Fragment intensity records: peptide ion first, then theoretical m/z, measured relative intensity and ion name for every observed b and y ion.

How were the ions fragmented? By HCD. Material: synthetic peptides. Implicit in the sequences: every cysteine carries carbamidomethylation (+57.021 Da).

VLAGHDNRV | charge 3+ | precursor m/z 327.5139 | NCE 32
118.086 2 y1
213.160 5 b2
274.187 5 y2
320.662 99 y5²⁺
349.172 58 y6²⁺
354.177 2 b7²⁺
384.691 43 y7²⁺
388.230 95 y3
441.233 5 y8²⁺
503.257 100 y4
640.316 18 y5
697.338 53 y6
768.375 27 y7

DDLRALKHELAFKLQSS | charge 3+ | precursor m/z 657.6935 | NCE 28
106.050 38 y1
193.082 24 y2
321.140 9 y3
475.264 28 b8²⁺
539.786 100 b9²⁺
562.320 7 y5
580.309 75 y10²⁺
596.328 74 b10²⁺
631.846 43 b11²⁺
644.356 7 y11²⁺
684.367 14 b6
705.380 36 b12²⁺
709.388 22 y6
769.428 28 b13²⁺
780.425 39 y7
812.462 50 b7
814.468 8 y14²⁺
825.970 30 b14²⁺
889.999 19 b15²⁺
893.509 38 y8
933.515 8 b16²⁺
1022.552 16 y9

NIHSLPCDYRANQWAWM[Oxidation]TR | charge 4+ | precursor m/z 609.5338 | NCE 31
175.119 10 y1
212.105 2 y3²⁺
228.134 3 b2
276.167 5 y2
305.144 4 y4²⁺
331.685 2 b6²⁺
340.663 2 y5²⁺
365.193 13 b3
411.700 2 b7²⁺
423.202 13 y3
433.703 1 y6²⁺
452.225 11 b4
523.912 2 b13³⁺
565.309 15 b5
609.281 100 y4
624.275 2 y14³⁺
664.314 2 b11²⁺
668.322 3 y10²⁺
671.644 3 b16³⁺
680.318 35 y5
721.336 15 b12²⁺
749.854 3 y11²⁺
785.365 37 b13²⁺
866.398 6 y6
878.405 7 b14²⁺
913.923 3 b15²⁺
935.909 2 y14²⁺
937.420 4 b8
1100.483 2 b9

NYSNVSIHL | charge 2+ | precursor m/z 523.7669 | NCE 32
132.102 2 y1
269.161 100 y2
278.114 23 b2
365.146 5 b3
382.245 12 y3
469.277 27 y4
479.188 1 b4
568.345 10 y5
682.388 17 y6
769.420 63 y7
932.484 4 y8

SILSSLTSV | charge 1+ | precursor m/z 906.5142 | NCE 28
201.123 96 b2
205.118 18 y2
306.166 47 y3
314.207 100 b3
401.239 84 b4
419.250 13 y4
488.271 73 b5
506.282 18 y5
593.314 18 y6
601.356 43 b6
702.403 66 b7
706.398 26 y7
789.435 16 b8

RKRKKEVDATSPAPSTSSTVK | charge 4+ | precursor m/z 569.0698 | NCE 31
147.113 12 y1
246.181 2 y2
403.716 89 y8²⁺
433.921 12 b11³⁺
434.261 11 y4
466.272 17 b12³⁺
487.761 6 y10²⁺
489.951 9 b13³⁺
520.820 17 b8²⁺
556.338 7 b9²⁺
606.862 10 b10²⁺
622.341 12 y6
650.378 58 b11²⁺
709.373 27 y7
734.423 75 b13²⁺
806.425 100 y8
877.463 7 y9
974.515 4 y10

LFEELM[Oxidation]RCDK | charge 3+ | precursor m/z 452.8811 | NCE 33
147.113 79 y1
261.160 22 b2
262.140 9 y2
419.699 20 y6²⁺
484.220 31 y7²⁺
519.245 74 b4
548.742 95 y8²⁺
578.271 14 y4
622.276 100 y9²⁺
725.307 11 y5
838.391 10 y6
967.434 10 y7

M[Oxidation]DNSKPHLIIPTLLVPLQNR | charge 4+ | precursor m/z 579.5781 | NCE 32
175.119 4 y1
263.070 4 b2
314.182 30 y5²⁺
363.716 3 y6²⁺
417.220 8 y3
464.145 2 b4
470.221 2 b8²⁺
526.763 9 b9²⁺
530.305 10 y4
583.305 23 b10²⁺
627.357 100 y5
682.356 18 b12²⁺
726.426 9 y6
738.898 20 b13²⁺
795.440 9 b14²⁺
839.510 3 y7
1052.519 3 b9
1165.603 13 b10

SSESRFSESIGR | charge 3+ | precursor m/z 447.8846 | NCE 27
175.071 15 b2
175.119 8 y1
216.632 2 y4²⁺
232.140 7 y2
274.127 2 b5²⁺
345.224 4 y3
432.257 16 y4
476.254 6 y8²⁺
519.770 55 y9²⁺
561.299 7 y5
584.291 100 y10²⁺
627.807 45 y11²⁺
648.331 4 y6
781.348 2 b7

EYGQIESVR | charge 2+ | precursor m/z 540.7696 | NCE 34
175.119 28 y1
245.635 1 y4²⁺
274.187 9 y2
293.113 6 b2
302.177 1 y5²⁺
361.219 59 y3
366.206 1 y6²⁺
476.248 1 y8²⁺
478.193 1 b4
490.262 100 y4
591.277 1 b5
603.346 97 y5
731.405 14 y6
788.426 97 y7
951.489 4 y8

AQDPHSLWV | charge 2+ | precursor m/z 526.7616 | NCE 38
118.086 100 y1
200.103 63 b2
304.166 27 y2
315.130 31 b3
549.242 35 b5
636.274 31 b6
641.341 17 y5
738.393 37 y6
749.358 33 b7

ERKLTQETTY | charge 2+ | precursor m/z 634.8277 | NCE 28
182.081 29 y1
283.129 82 y2
286.151 12 b2
378.722 3 b6²⁺
384.177 14 y3
414.246 7 b3
443.243 15 b7²⁺
493.767 60 b8²⁺
544.291 100 b9²⁺
570.306 23 y9²⁺
628.378 21 b5
641.278 5 y5
742.325 4 y6
756.436 28 b6
855.409 1 y7
885.479 47 b7
983.504 4 y8
986.527 37 b8
1087.574 7 b9

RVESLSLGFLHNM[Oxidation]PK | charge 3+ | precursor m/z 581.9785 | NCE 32
147.113 56 y1
244.166 48 y2
321.655 59 y5²⁺
336.687 16 b6²⁺
378.197 39 y6²⁺
385.219 10 b3
391.201 14 y3
393.229 5 b7²⁺
421.740 21 b8²⁺
451.731 24 y7²⁺
472.251 33 b4
480.242 39 y8²⁺
505.244 40 y4
536.784 13 y9²⁺
580.300 12 y10²⁺
585.336 47 b5
620.346 19 b11²⁺
642.303 89 y5
672.367 100 b6
677.367 31 b12²⁺
750.885 21 b13²⁺
755.387 33 y6
785.452 24 b7
842.473 86 b8
902.455 59 y7
959.477 34 y8
989.541 43 b9
1102.625 15 b10